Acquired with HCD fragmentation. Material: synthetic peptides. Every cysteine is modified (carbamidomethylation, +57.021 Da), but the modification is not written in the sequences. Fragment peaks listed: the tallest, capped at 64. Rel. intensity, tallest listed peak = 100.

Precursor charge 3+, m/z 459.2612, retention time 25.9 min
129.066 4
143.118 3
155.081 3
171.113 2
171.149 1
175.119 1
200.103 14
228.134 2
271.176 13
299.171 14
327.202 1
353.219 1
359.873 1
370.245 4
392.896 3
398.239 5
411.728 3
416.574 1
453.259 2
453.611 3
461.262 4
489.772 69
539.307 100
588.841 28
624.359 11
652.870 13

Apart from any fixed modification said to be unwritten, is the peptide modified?
No, none.

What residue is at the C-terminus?
Arginine, symbol R.

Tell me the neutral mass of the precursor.
Neutral mass: 1374.762 Da; formula: (m/z − 1.00728) × 3.

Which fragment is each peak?
mz,ion
539.307,y9^2+
489.772,y8^2+
588.841,y10^2+
299.171,b4
200.103,b3
652.870,y12^2+
271.176,a4
624.359,y11^2+
398.239,b5
129.066,b2
461.262,y7^2+
370.245,a5
411.728,y6^2+
392.896,y10^3+
143.118,internal AV-28
171.113,internal AV
453.259,p-18^3+
228.134,internal GAV
175.119,y1
353.219,internal VGVP
416.574,y11^3+
327.202,internal GAVV

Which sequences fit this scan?
AGAVVGVPARWHR, probability 99%